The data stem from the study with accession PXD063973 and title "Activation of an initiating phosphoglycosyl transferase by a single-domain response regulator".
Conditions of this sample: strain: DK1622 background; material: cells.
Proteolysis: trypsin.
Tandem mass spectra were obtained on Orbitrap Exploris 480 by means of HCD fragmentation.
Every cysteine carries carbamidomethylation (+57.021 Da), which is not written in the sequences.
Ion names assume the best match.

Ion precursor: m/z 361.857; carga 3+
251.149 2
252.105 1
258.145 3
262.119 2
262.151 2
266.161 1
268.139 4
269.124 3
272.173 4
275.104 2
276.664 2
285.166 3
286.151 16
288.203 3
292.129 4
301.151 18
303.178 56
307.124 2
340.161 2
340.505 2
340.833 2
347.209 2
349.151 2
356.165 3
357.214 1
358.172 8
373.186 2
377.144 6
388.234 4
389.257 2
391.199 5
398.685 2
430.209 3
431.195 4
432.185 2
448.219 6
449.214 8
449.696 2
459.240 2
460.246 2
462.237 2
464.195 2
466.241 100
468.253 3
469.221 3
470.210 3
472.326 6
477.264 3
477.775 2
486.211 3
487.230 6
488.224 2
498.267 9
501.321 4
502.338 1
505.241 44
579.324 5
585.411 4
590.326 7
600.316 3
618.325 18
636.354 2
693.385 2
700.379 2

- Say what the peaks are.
  303.178 is y2, 466.241 is y3, 579.324 is y4, 391.199 is b3, 448.219 is b4, 505.241 is b5, 618.325 is b6, 285.166 is y2-H2O, 286.151 is y2-NH3, 449.214 is y3-NH3, 373.186 is b3-H2O, 430.209 is b4-H2O, 431.195 is b4-NH3, 487.230 is b5-H2O, 600.316 is b6-H2O, 301.151 is b6-NH3++, 590.326 is a6, 262.119 is FGG internal, 292.129 is YQ internal, 377.144 is DFGG internal, 462.237 is GLYQ internal

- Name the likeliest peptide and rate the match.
  KDFGGLYQR, 99%

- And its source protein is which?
  ATP synthase gamma chain (atpG, Q1CX34), residues 136 to 144.

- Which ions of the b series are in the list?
  b3, b4, b5 and b6.